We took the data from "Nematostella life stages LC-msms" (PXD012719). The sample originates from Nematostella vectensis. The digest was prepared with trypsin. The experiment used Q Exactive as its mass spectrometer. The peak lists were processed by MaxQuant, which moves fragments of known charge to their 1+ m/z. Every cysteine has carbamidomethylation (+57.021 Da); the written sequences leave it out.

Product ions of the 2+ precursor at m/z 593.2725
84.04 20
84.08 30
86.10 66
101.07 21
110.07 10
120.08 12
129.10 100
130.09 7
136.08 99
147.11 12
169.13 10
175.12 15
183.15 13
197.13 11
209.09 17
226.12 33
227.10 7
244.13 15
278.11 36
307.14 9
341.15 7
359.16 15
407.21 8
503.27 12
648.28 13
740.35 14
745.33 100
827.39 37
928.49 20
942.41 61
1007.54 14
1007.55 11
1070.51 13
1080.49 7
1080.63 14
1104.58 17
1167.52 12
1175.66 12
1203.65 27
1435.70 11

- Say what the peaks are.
  y1 175.12
y3 407.21
y5 740.35
y6 827.39
y7 942.41
y8 1070.51
b2 244.13
b3 359.16
b2-18 226.12
b2-17 227.10
b3-18 341.15
immonium K-17 84.08
immonium F 120.08

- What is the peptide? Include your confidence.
  * DKDSFWMTR [99%]

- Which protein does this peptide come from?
  Uncharacterized protein (NEMVEDRAFT_v1g186733, A7S7W1), residues 367 to 375.